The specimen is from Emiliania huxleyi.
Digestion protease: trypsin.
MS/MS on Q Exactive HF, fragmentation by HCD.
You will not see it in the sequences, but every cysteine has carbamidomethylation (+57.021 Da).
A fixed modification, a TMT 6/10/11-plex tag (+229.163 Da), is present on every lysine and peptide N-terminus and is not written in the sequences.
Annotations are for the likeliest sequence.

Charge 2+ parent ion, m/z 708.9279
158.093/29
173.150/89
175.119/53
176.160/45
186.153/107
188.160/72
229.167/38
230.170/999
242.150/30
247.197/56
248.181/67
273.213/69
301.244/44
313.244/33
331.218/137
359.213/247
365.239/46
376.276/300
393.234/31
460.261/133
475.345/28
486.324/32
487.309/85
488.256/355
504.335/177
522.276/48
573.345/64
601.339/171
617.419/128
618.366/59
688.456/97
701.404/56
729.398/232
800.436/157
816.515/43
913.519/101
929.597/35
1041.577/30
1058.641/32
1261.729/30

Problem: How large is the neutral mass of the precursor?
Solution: That works out to 1415.841 Da: (m/z − 1.00728) × 2.

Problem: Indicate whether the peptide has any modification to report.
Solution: No modifications to list.

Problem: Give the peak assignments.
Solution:
ion	m/z
y1 +K	376.276
y2 +Q	504.335
y3 +I	617.419
y4 +A	688.456
y5 +Q	816.515
y6 +L	929.597
y7 +E	1058.641
b1 +E	359.213
b2 +E	488.256
b3 +L	601.339
b4 +Q	729.398
b5 +A	800.436
b6 +I	913.519
b7 +Q	1041.577
y2-H2O	486.324
y2-NH3	487.309
a1	331.218
a2	460.261
a3	573.345
a4	701.404
internal LQ	242.150
tag ion	230.170

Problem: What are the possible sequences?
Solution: EELQAIQK (confidence 99%)

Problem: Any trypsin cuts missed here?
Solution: None.

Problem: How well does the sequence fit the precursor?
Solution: theoretical_mz=708.9268; error=+1.6 ppm.

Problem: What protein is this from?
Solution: Tr-type G domain-containing protein (EHUX00137_LOCUS26788, A0A6U8P4X7), residues 7 to 14 (other genes whose proteins hold it: 1).

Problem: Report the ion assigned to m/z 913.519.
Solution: At m/z 913.519 the ion is b6, which denotes the first 6 residues (EELQAI), charge 1+.